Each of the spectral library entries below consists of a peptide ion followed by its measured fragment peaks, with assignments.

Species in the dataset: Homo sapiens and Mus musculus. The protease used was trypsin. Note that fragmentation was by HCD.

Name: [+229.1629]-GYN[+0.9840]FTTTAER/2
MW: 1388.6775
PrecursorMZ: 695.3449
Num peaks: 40
158.092 11 y1-NH3+
175.119 65 y1+
188.159 8
230.170 100 cleaved tag
248.181 6
269.125 7
287.192 12 b1+
315.260 30
343.255 35
376.277 12
422.262 9 a2+
439.718 8
450.257 12 b2+
456.341 13
565.284 10 b3+
672.344 10
673.340 12
684.359 7 a4+
686.363 7
712.354 15 b4+
718.388 15
813.403 13 b5+
816.472 7
896.444 7 b6-H2O+
914.455 9 b6+
917.513 7
934.466 22
1015.509 7 b7+
1047.551 31
1116.614 9
1160.600 11
1186.561 11
1188.569 10
1215.627 11
1231.596 11
1232.654 59
1233.625 30
1234.607 17
1235.638 22
1236.670 7
Confidence: 99%

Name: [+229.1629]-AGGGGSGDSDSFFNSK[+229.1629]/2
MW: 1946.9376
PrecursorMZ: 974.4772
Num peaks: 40
173.149 7
230.144 6
230.170 100 cleaved tag
273.211 7 a1+
301.207 11 b1+
315.260 12
343.254 26
358.229 6 b2+
365.237 5
376.275 15 y1+
393.233 6
442.319 6
443.327 8
463.306 13 y2+
507.321 6
508.260 10
509.262 13
565.280 6
566.283 14
577.351 7 y3+
637.357 12
638.359 12
665.351 17
666.354 20
692.437 6
720.434 8
724.416 8 y4+
785.428 12
788.372 12 b8+
812.421 6
813.420 17
821.474 10
830.446 12
908.507 40
913.487 11
941.483 15 y6-NH3+
956.510 11
957.495 8
958.513 8 y6+
990.425 16 b10+
Confidence: 99%

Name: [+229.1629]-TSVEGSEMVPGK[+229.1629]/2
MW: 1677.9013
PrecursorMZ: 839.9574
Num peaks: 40
173.149 6
175.117 4
176.159 4
178.298 6
186.152 4
188.159 4
230.169 77 cleaved tag
248.181 4
301.243 9
303.222 6 a1+
329.238 13
331.217 13 b1+
373.226 4
376.231 5
376.275 24 y1+
400.276 8
418.248 18 b2+
433.294 8 y2+
447.310 5
489.328 5 a3+
500.340 5
517.318 11 b3+
528.333 15
530.349 100 y3+
629.416 11 y4+
646.358 17 b4+
703.381 6 b5+
760.458 4 y5+
762.414 5 a6+
790.417 8 b6+
830.958 6 p-H2O++
891.464 8 a7+
901.449 4 b7-H2O+
919.454 39 b7+
920.440 5
1022.504 6 a8+
1050.494 41 b8+
1121.557 6
1149.561 22 b9+
1162.591 6 y9+
Confidence: 99%

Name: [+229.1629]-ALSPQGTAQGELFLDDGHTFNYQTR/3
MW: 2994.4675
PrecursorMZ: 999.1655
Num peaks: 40
110.071 24 imm. H
120.081 19 imm. F
175.118 21 y1+
178.294 25
226.119 18 internal-PQ
230.170 100 cleaved tag
235.119 25
253.129 21
301.209 25 b1+
312.156 15
363.719 17
376.277 39
393.235 24
414.293 39 b2+
433.750 21
473.331 29 a3+
483.315 18 b3-H2O+
501.325 81 b3+
570.812 26
574.391 14
621.337 20
705.384 32
726.439 47 b5+
783.458 16 b6+
788.326 15
874.504 13
884.511 28 b7+
929.450 38 y7+
937.536 15 b8-H2O+
955.540 21 b8+
966.546 16
967.496 23
990.520 15
1123.521 32 y9+
1124.533 34 y9+ M+1
1238.557 21 y10+
1353.587 39 y11+
1466.652 21
1467.695 16
1613.740 19 y13+
Confidence: 99%